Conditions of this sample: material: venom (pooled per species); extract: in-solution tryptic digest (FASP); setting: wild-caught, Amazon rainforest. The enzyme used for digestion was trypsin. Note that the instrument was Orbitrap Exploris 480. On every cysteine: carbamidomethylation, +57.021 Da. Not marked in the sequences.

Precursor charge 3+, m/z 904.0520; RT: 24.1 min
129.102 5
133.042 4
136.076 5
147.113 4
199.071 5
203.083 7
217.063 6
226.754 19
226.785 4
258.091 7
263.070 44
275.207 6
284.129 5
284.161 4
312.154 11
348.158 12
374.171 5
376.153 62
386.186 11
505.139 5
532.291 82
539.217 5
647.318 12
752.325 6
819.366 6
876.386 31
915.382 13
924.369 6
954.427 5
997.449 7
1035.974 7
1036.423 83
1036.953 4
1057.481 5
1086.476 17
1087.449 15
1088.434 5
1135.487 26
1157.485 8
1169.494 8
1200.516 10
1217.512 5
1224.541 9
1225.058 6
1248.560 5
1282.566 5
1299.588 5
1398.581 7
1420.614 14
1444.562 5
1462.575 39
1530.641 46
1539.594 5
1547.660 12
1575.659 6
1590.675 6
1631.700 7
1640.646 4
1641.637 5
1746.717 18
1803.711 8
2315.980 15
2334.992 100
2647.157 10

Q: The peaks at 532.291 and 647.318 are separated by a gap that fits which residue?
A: A difference of 115.027 is observed; it matches aspartate (D), residue mass 115.027.

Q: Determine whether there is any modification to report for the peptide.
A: Yes. Modification(s): oxidation on M1 and deamidation on N10.

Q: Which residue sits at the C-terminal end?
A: Lysine [K].

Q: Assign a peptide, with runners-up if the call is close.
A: M(+15.99)DIYTYSREN(+0.98)GDIVCGGDDPCKK
Assignment confidence: 0.95

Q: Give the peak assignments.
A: 129.102 (y1-H2O) | 133.042 (imm C(cam)) | 136.076 (imm Y) | 147.113 (y1) | 199.071 (b2-CH4SO) | 258.091 (PC internal) | 263.070 (b2) | 275.207 (y2) | 312.154 (b3-CH4SO) | 348.158 (a3) | 376.153 (b3) | 386.186 (PCK internal) | 532.291 (y4) | 539.217 (b4) | 647.318 (y5) | 819.366 (y7) | 876.386 (y8) | 1036.423 (y9) | 1086.476 (y19++) | 1135.487 (y10) | 1157.485 (b9-H2O) | 1224.541 (y21++) | 1248.560 (y11) | 1398.581 (b12-CH4SO) | 1420.614 (y13) | 1444.562 (b12-H2O) | 1462.575 (b12) | 1547.660 (a13) | 1575.659 (b13) | 2334.992 (y20)

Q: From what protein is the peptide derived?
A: BATXPLA5 (A0A1L8D602, Bothrops atrox), residues 77 to 99.

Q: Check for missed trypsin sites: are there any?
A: 2, located after R8 and K22.

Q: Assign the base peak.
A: You are looking at y20 at m/z 2334.992, which corresponds to the last 20 residues (YTYSRENGDIVCGGDDPCKK), charge 1+.

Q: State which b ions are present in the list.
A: b2, b3, b4, b12 and b13.